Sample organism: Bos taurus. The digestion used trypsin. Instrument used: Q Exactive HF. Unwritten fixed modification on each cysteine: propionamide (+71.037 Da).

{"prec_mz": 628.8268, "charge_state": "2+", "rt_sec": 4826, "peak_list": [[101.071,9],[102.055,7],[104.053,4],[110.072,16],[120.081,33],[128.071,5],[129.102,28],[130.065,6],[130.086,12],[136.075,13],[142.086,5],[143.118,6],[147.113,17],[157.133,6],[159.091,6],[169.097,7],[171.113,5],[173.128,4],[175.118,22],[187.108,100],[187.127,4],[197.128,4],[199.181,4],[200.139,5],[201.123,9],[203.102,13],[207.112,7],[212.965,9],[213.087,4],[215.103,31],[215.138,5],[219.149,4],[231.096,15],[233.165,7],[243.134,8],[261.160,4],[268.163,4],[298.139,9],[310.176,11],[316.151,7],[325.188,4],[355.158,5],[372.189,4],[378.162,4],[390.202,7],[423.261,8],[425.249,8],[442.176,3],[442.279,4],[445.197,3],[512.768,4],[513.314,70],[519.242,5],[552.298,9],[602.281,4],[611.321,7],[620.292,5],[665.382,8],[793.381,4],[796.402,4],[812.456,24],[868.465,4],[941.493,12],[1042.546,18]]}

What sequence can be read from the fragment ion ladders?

A precursor at m/z 628.8268 with charge 2+ means a neutral mass of 1255.639 Da.

In the y series, reading runs from the C-terminus and begins at water plus a proton (19.018):
y1 147.113: +128.095 = K
y2 310.176: +163.063 = Y
y3 423.261: +113.085 = L/I
y4 552.298: +129.037 = E
y5 665.382: +113.084 = L/I
y6 812.456: +147.074 = F
y7 941.493: +129.037 = E
y8 1042.546: +101.053 = T
Delta mass, final y ion to intact peptide (MH+): 214.10 = a gap that fits D + V (order open)

b series | from N-terminus | start H+ (1.007):
b2 215.103: +214.096 = a gap that fits D + V (order open)
b3 316.151: +101.048 = T
b4 445.197: +129.046 = E

Putting the steps together: <214.096>TEFLELYK. This is not a full sequence. Leu and Ile weigh the same, so both are written L.

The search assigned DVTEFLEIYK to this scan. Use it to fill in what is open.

- DV: calculated 214.095, observed 214.096
The whole peptide comes to 1255.634 Da, against 1255.639 measured.

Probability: 99%
Peak identities: imm E at 102.055 | imm F at 120.081 | y1-H2O at 129.102 | y1-NH3 at 130.086 | imm Y at 136.075 | y1 at 147.113 | int VT-CO at 173.128 | a2 at 187.108 | int VT at 201.123 | int TE-CO at 203.102 | int TE-H2O at 213.087 | b2 at 215.103 | int LE-CO at 215.138 | int TE at 231.096 | int FL-CO at 233.165 | int LE at 243.134 | int FL at 261.160 | b3-H2O at 298.139 | y2 at 310.176 | b3 at 316.151 | int EFL-H2O at 372.189 | int EFL at 390.202 | y3 at 423.261 | b4 at 445.197 | y8-H2O^2+ at 512.768 | int EFLE at 519.242 | y4 at 552.298 | y5 at 665.382 | y6 at 812.456 | y7 at 941.493 | y8 at 1042.546